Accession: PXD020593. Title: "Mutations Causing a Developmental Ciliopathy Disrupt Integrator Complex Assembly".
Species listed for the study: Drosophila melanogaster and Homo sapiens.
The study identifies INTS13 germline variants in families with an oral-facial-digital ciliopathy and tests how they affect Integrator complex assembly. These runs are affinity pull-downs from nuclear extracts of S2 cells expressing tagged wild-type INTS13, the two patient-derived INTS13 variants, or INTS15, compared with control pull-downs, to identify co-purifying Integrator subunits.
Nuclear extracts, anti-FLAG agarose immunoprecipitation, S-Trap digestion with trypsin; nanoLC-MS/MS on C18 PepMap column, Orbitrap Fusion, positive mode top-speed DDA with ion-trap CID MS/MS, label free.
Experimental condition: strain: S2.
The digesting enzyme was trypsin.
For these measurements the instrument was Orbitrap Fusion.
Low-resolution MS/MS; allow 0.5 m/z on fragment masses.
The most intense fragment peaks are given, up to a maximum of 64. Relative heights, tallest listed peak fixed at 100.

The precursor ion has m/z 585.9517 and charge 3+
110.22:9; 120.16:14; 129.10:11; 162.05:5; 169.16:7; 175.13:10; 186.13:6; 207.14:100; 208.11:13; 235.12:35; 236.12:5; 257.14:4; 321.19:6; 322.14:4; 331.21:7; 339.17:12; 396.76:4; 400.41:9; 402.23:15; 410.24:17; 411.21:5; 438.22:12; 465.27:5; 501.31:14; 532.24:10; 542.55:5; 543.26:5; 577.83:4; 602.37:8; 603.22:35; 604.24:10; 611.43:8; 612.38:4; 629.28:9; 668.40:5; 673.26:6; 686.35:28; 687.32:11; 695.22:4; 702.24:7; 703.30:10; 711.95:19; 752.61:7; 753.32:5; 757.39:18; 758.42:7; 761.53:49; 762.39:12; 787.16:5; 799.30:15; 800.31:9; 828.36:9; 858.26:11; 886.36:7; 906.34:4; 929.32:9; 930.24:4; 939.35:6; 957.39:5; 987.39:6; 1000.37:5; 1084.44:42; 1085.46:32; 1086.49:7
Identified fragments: 175.13 -> y(1) +R; 532.24 -> y(4) +NNE; 603.22 -> y(5) +A; 702.24 -> y(6) +V; 799.30 -> y(7) +P; 400.41 -> y(7)++; 886.36 -> y(8) +S; 987.39 -> y(9) +T; 1084.44 -> y(10) +P; 543.26 -> y(10)++; 611.43 -> y(11)++ +H; 668.40 -> y(12)++ +N; 711.95 -> y(13)++ +S; 761.53 -> y(14)++ +V; 235.12 -> b(2) +SF; 957.39 -> b(9); 602.37 -> y(11)-H2O++; 939.35 -> b(9)-H2O; 207.14 -> a(2); 703.30 -> y(13)-NH3++ or y(13)-H2O++; 110.22 -> imm H; 120.16 -> imm F; 604.24 -> y(5) isotope; 800.31 -> y(7) isotope; 1085.46 -> y(10) isotope
Candidate: SFVSNHPTSPVANNER
ID confidence: confident, 99%
Mods: none | Calculated mass: 1754.8336 Da | Intensity explained: 59% | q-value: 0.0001 | Measured neutral mass: 1754.833 Da | Order not fixed by the main ion series: S1-F2, N13-E15